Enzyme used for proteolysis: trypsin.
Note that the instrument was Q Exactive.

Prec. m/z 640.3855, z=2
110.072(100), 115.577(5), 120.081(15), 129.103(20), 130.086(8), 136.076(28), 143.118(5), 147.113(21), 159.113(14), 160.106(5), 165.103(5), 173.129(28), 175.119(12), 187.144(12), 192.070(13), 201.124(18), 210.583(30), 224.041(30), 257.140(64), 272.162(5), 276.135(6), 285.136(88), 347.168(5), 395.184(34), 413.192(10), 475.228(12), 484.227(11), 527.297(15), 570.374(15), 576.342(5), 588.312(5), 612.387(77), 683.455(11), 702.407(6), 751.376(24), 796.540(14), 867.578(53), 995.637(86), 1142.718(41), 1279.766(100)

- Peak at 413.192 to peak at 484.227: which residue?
  The residue matching the gap of 71.035 is alanine (A), residue mass 71.037.

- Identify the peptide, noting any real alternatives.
  HFQAILPLRGK
Reliability: 99%

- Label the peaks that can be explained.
  110.072 is imm. H, 120.081 is imm. F, 129.103 is y1-H2O, 130.086 is y1-NH3, 147.113 is y1, 257.140 is a2, 276.135 is int(FQ), 285.136 is b2, 395.184 is b3-H2O, 413.192 is b3, 484.227 is b4, 570.374 is y5, 683.455 is y6, 796.540 is y7, 867.578 is y8, 995.637 is y9, 1142.718 is y10, 1279.766 is precursor

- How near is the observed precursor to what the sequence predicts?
  The error is +0.3 ppm, given a calculated m/z of 640.3853.

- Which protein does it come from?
  DNA gyrase subunit B (gyrB, P05652), residues 443 to 453.

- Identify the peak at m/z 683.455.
  That peak, m/z 683.455, is y6: the last 6 residues (LPLRGK), charge 1+.

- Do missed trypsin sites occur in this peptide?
  1, on the C-terminal side of R9.